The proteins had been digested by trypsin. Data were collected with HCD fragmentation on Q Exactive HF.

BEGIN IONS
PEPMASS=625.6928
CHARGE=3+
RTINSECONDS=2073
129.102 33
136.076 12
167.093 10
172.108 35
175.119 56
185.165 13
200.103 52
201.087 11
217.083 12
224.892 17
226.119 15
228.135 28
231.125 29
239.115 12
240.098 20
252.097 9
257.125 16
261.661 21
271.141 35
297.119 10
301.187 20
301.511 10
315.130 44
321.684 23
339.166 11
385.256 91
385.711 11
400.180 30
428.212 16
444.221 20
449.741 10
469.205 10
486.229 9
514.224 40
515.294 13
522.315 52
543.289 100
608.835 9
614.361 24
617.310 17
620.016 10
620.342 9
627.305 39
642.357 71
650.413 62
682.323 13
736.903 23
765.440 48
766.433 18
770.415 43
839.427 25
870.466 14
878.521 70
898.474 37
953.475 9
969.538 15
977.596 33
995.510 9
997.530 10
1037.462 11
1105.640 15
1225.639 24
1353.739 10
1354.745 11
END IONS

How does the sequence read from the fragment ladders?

Precursor m/z 625.6928 at 3+ works out to 1874.057 Da neutral mass.

y ions: C-terminus first, starting mass water plus a proton (19.018):
y1 175.119: +156.101 = R
y3 385.256: +210.137 = a gap (could be L/I + P, in either order)
y4 522.315: +137.059 = H
y5 650.413: +128.098 = K
y6 765.440: +115.027 = D
y7 878.521: +113.081 = L/I
y8 977.596: +99.075 = V
y9 1105.640: +128.044 = Q
Going from the last y ion to the whole peptide (MH+): 769.42 = a gap, left open

The b series goes from the N-terminus, and its starting value is a proton (1.007):
b? 444.221: +443.214 = a gap, left open
b? 543.289: +99.068 = V
b? 642.357: +99.068 = V
b? 770.415: +128.058 = Q
b? 898.474: +128.059 = Q
b? 1353.739: +455.265 = a gap, left open

That gives <gap 443.214>VVQQVLDKH<gap 210.137>R; these steps do not settle the rest. Mass does not tell L from I, so L stands for either.

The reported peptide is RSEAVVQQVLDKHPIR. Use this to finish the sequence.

RSEA accounts for the 443.214 gap (calc. 443.213).
PI accounts for the 210.137 gap (calc. 210.137).
The peptide's calculated mass is 1874.049 Da.

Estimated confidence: 99%
Assigned peaks: y1 175.119 | int. EA 201.087 | int. SE 217.083 | int. VQ 228.135 | int. QQ 257.125 | y4++ 261.661 | b6++ 321.684 | y3 385.256 | b7++ 385.711 | b4 444.221 | b8++ 449.741 | a5 515.294 | y4 522.315 | b5 543.289 | a6 614.361 | precursor-NH3+++ 620.016 | b6 642.357 | y5 650.413 | b13-H2O++ 736.903 | y6 765.440 | b7 770.415 | y7 878.521 | b8 898.474 | y8 977.596 | y9 1105.640 | b12 1353.739 | b12 iso1 1354.745